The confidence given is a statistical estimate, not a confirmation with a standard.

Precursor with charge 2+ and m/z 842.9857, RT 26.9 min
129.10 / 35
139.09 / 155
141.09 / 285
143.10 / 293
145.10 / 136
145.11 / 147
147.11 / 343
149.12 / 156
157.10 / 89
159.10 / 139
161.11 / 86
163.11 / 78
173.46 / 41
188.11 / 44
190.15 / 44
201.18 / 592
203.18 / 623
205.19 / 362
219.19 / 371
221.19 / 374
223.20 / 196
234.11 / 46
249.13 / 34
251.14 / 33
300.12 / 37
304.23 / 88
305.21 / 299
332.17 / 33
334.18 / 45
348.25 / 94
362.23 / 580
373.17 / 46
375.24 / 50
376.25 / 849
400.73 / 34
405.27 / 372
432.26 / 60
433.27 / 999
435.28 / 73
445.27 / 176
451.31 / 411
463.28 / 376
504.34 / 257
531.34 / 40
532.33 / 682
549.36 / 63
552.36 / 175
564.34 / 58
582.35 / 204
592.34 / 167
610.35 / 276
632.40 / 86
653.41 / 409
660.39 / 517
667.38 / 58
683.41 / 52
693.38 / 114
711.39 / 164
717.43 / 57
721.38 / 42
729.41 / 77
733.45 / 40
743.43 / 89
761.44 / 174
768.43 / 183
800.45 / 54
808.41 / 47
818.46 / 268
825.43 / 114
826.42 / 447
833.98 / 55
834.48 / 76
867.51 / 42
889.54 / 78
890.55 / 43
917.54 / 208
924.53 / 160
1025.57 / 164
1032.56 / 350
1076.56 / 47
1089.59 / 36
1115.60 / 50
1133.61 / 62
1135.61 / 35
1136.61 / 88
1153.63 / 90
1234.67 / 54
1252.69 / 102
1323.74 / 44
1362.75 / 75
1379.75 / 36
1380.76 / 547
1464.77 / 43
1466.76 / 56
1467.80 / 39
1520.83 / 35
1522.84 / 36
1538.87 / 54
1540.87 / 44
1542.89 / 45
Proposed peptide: [+304.2054]-GAVQTGVDTTK[+304.2054] (99%)
Mods: an iTRAQ 8-plex tag on the N-terminus and an iTRAQ 8-plex tag on K11
Formula: C58[13C]14H125N19[15N]2O24
Error: -2.9 ppm
Intensity explained: 41%
Cleavages seen: 10 of 10
Precursor neutral mass: 1683.957 Da
Marked peaks:
mz,ion
451.31,y1 +K[+304.2054]
552.36,y2 +T
653.41,y3 +T
768.43,y4 +D
867.51,y5 +V
924.53,y6 +G
1025.57,y7 +T
1153.63,y8 +Q
1252.69,y9 +V
1323.74,y10 +A
362.23,b1 +[+304.2054]-G
433.27,b2 +A
532.33,b3 +V
660.39,b4 +Q
761.44,b5 +T
818.46,b6 +G
917.54,b7 +V
1032.56,b8 +D
1133.61,b9 +T
1234.67,b10 +T
1135.61,y8-H2O
1136.61,y8-NH3
743.43,b5-H2O
800.45,b6-H2O
1115.60,b9-H2O
405.27,a2
504.34,a3
632.40,a4
889.54,a7
833.98,precursor-H2O^2
834.48,precursor-NH3^2
373.17,int(TGVD)

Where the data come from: Species sampled: Sus scrofa domesticus. Muscle lysed in SDS/urea buffer with PMSF, reduced with TCEP, alkylated with iodoacetamide, trypsin digested, iTRAQ 8-plex labelled, pooled and fractionated; nano-LC-MS/MS on an Orbitrap instrument. Sample conditions: run type: fraction series; strain: Duroc x Landrace x Large White crossbred; material: longissimus dorsi skeletal muscle; multiplexed diets: control (1.31% lysine), lysine deficiency (0.83% lysine), lysine rescue, pooled reference; fraction: 10. The peptides come from proteins digested with trypsin. Recorded with HCD fragmentation (instrument: Orbitrap Fusion).